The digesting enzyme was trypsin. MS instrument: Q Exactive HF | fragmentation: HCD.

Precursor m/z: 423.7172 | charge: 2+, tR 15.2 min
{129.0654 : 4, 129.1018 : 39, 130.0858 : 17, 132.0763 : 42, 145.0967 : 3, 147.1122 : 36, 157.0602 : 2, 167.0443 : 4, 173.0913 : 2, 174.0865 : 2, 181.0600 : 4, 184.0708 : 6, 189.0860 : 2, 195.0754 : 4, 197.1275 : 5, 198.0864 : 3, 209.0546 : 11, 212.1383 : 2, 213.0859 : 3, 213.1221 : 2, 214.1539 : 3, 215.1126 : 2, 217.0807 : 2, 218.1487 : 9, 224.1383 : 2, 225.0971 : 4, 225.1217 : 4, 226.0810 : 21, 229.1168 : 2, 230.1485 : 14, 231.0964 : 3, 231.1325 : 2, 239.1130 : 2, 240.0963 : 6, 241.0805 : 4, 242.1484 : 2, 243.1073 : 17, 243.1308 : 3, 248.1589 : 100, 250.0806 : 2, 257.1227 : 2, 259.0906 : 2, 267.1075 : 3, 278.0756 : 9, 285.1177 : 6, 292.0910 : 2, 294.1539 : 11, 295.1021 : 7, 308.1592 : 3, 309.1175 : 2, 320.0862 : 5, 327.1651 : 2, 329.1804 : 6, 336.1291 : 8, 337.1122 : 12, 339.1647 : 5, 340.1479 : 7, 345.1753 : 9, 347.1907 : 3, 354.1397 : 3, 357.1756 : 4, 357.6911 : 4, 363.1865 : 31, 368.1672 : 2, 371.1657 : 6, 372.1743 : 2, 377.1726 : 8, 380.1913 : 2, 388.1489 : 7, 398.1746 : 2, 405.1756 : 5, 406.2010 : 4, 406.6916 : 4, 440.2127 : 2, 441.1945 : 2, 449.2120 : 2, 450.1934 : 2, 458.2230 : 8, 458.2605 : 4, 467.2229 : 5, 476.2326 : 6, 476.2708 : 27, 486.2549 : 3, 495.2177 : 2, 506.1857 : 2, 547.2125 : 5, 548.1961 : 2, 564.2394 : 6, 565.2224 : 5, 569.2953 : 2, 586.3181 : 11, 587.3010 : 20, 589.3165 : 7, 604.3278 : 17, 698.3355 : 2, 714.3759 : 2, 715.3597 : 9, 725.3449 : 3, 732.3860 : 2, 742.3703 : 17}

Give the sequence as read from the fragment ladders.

Precursor: m/z 423.7172; charge: 2+; neutral mass: 845.420 Da.

y series read C-terminus first; origin at water plus a proton (19.018):
y1 147.1122: +128.0944 = K
y2 248.1589: +101.0467 = T
y3 363.1865: +115.0276 = D
y4 476.2708: +113.0843 = L/I
y5 604.3278: +128.0570 = Q
y6 732.3860: +128.0582 = Q
Difference between MH+ and the last y ion: 114.04 = N

Series: b; read from: N-terminus; start: a proton (1.007):
b2 243.1073: +242.1000 = perhaps N + Q (order unknown)
b3 371.1657: +128.0584 = Q

NQQLDTK, calculated mass 845.424 Da, is the peptide that was matched. These steps cannot tell L from I.

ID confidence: very high, 99%
Matched peaks: {"248.1589": "y2", "129.1018": "y1-H2O", "147.1122": "y1", "363.1865": "y3", "476.2708": "y4", "226.0810": "b2-NH3", "587.3010": "y5-NH3", "604.3278": "y5", "243.1073": "b2", "130.0858": "y1-NH3", "230.1485": "y2-H2O", "294.1539": "y5-NH3²⁺", "586.3181": "y5-H2O", "715.3597": "y6-NH3", "345.1753": "y3-H2O", "458.2230": "internal QLDT", "371.1657": "b3", "467.2229": "b4-NH3", "225.0971": "b2-H2O", "458.2605": "y4-H2O", "357.1756": "internal QLD", "357.6911": "y6-H2O²⁺", "354.1397": "b3-NH3", "214.1539": "internal QL-CO", "217.0807": "internal DT", "242.1484": "internal QL", "257.1227": "internal QQ", "732.3860": "y6", "189.0860": "internal DT-CO", "229.1168": "internal LD", "231.1325": "y2-NH3", "215.1126": "a2", "714.3759": "y6-H2O"}